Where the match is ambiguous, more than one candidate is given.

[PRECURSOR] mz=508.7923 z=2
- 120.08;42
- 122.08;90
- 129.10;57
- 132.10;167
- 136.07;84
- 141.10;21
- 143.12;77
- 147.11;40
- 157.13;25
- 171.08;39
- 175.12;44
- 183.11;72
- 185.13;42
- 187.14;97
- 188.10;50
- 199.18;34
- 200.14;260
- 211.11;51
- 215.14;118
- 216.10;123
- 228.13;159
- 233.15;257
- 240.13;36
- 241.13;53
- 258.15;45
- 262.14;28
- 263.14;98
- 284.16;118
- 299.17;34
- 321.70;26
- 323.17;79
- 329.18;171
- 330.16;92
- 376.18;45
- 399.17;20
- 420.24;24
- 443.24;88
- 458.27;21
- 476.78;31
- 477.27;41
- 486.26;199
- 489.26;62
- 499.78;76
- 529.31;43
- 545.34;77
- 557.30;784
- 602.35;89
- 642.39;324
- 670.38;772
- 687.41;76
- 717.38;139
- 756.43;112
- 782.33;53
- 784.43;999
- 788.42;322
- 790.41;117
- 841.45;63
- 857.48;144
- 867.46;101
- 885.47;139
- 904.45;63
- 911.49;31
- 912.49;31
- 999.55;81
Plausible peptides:
  TRVEALNTI (0.99)
Chemical formula: C43H77N13O15
Precursor mass error: +3.8 ppm
Backbone bonds with an ion: 6 of 8
Protein: ATP synthase epsilon chain, chloroplastic (atpE, P09468)
Protein's organism: Arabidopsis thaliana
Peak labels: [(784.43, "b7"), (557.30, "b5"), (670.38, "b6"), (642.39, "a6"), (200.14, "internal LN-CO"), (233.15, "y2"), (486.26, "b4"), (329.18, "y3-H2O"), (132.10, "y1"), (228.13, "internal LN"), (857.48, "a8"), (885.47, "b8"), (216.10, "internal NT"), (215.14, "y2-H2O"), (756.43, "a7"), (867.46, "b8-H2O"), (330.16, "y3-NH3"), (443.24, "b8++"), (499.78, "parent-H2O++"), (241.13, "b2-NH3"), (188.10, "internal NT-CO"), (258.15, "b2"), (529.31, "a5"), (185.13, "internal AL"), (299.17, "internal ALN"), (157.13, "internal AL-CO"), (458.27, "a4")]

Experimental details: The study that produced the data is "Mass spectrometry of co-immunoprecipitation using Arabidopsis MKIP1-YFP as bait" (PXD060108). organism=Arabidopsis thaliana. Sample details: strain: Col-0; extract: anti-YFP co-immunoprecipitate. enzyme=trypsin. Source instrument: Q Exactive. These are deconvoluted peaks, so an ion of higher charge, the precursor included, can appear at its 1+ m/z.